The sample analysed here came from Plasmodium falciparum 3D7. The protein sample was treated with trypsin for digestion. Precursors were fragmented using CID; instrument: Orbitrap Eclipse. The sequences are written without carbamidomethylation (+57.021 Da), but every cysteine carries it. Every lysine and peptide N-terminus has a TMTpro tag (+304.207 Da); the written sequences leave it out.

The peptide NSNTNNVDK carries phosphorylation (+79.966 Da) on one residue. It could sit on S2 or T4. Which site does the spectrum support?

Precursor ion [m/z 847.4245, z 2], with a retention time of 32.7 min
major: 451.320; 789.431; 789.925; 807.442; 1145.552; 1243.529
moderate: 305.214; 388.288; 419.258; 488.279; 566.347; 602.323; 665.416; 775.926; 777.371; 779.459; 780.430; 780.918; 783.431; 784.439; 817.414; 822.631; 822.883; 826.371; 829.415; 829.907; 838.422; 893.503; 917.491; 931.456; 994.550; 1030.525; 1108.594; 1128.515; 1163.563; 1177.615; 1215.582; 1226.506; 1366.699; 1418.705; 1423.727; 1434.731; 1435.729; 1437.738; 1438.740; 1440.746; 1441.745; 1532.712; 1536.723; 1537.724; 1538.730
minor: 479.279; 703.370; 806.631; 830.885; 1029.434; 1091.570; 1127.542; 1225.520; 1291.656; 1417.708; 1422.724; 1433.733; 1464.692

Position of the modification: S2. Written out: NS[Phospho]NTNNVDK. The signal assigned to y6 at 994.550 and y7 at 1108.594 is compatible with S2 and not with T4.

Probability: 99%
Fragment ions: {"451.32": "y1", "566.35": "y2", "665.42": "y3", "779.46": "y4", "893.50": "y5", "994.55": "y6", "1108.59": "y7", "419.26": "b1", "1029.43": "b6", "1243.53": "b8", "1091.57": "y7-NH3", "1177.62": "y8-H3PO4", "488.28": "b2-H3PO4", "602.32": "b3-H3PO4", "703.37": "b4-H3PO4", "817.41": "b5-H3PO4", "931.46": "b6-H3PO4", "1030.53": "b7-H3PO4", "1145.55": "b8-H3PO4", "1225.52": "b8-H2O", "1226.51": "b8-NH3", "838.42": "precursor-H2O(2+)", "305.21": "whole tag"}